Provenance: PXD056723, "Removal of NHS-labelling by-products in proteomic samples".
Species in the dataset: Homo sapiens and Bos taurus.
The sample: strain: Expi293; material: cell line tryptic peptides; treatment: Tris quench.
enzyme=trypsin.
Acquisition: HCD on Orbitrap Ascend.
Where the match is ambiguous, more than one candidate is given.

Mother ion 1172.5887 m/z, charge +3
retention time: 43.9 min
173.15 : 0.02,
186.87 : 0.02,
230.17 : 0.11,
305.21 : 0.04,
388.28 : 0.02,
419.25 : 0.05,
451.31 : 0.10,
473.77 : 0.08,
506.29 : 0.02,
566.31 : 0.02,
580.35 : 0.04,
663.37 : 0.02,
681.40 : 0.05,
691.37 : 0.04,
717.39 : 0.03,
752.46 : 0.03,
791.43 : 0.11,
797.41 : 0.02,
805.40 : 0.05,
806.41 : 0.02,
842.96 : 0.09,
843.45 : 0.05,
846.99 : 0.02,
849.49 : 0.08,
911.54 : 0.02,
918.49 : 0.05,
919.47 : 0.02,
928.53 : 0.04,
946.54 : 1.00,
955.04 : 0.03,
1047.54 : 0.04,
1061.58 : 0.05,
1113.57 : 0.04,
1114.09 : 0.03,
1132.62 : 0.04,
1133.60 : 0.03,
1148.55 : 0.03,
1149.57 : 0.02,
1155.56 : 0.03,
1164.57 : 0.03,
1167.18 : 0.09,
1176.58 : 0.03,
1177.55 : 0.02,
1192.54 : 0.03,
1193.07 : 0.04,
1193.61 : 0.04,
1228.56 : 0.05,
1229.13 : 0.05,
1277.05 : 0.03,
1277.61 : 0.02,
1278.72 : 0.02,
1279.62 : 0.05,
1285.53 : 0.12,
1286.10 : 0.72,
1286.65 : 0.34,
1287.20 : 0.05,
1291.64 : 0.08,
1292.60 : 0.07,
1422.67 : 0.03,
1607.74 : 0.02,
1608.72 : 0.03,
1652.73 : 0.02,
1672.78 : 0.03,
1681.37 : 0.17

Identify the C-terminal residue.
Lysine (K)

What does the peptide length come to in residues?
Peptide length = 24 residues.

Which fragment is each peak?
* 305.21 = tag ion
* 419.25 = b1
* 451.31 = y1
* 473.77 = y6++
* 506.29 = b2
* 580.35 = y2
* 663.37 = a4
* 681.40 = y3
* 691.37 = b4
* 752.46 = y4
* 805.40 = b5
* 846.99 = y10++
* 849.49 = y5
* 918.49 = b6
* 928.53 = y6-H2O
* 946.54 = y6
* 955.04 = y12++
* 1047.54 = b7
* 1061.58 = y7
* 1132.62 = y8
* 1176.58 = b8
* 1422.67 = b10
* 1607.74 = b12

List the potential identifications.
[+304.2071]-NSGQNLEEDMGQSEQK[+304.2071]ADPPATEK[+304.2071] (secure, 99%)